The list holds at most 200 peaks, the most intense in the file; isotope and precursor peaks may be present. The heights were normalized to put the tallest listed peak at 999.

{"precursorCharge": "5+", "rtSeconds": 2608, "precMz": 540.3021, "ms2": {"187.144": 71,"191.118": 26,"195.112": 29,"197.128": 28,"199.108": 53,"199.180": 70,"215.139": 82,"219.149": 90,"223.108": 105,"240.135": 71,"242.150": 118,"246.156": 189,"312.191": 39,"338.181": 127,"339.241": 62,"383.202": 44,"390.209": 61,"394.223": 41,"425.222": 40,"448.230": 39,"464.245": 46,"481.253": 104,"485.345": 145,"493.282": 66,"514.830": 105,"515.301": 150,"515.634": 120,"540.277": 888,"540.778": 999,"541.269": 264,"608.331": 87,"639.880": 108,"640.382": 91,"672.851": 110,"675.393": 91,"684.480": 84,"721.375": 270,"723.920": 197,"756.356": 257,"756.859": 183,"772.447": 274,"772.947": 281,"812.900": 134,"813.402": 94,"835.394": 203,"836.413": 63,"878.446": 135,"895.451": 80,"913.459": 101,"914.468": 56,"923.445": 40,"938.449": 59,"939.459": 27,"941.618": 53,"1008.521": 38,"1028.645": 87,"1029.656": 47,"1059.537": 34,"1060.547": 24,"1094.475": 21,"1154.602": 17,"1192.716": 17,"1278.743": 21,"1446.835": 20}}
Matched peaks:
- 772.947: y15^2+ M+1
- 772.447: y15^2+
- 723.920: y14^2+
- 515.301: y15^3+
- 485.345: y4
- 515.634: y15^3+ M+1
- 639.880: y12^2+
- 514.830: y10^2+
- 913.459: b8
- 675.393: y13^2+
- 640.382: y12^2+ M+1
- 1028.645: y10
- 684.480: y6
- 895.451: b8-18
- 240.135: b2-18
- 339.241: int. KPL
- 914.468: b8 M+1
- 941.618: y9
- 1029.656: y10 M+1
- 448.230: b8-18^2+
- 312.191: int. PTI
- 1278.743: y12
- 1446.835: y14
- 1154.602: b10
Sequences that fit: {"EKENTPTILQPPASYSGTVAKPLKK": "90%"}
Elemental formula: C121H201N31O38
Theoretical neutral mass: 2696.4749 Da
Mass error: -0.3 ppm
Protein match: Kinesin-like protein KIF22 (Kif22, Q3V300)
Residues: 501-525
Neutral mass: 2696.474 Da
Stretches of unproven order: E1-I8, L9-Q10, S14-Y15, G17-V19, A20-K21, P22-K25

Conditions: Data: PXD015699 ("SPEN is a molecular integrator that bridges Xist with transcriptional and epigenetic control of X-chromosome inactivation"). Sample: Mus musculus. Proteolysis was carried out with trypsin. Instrument: Q Exactive HF-X; fragmentation: HCD.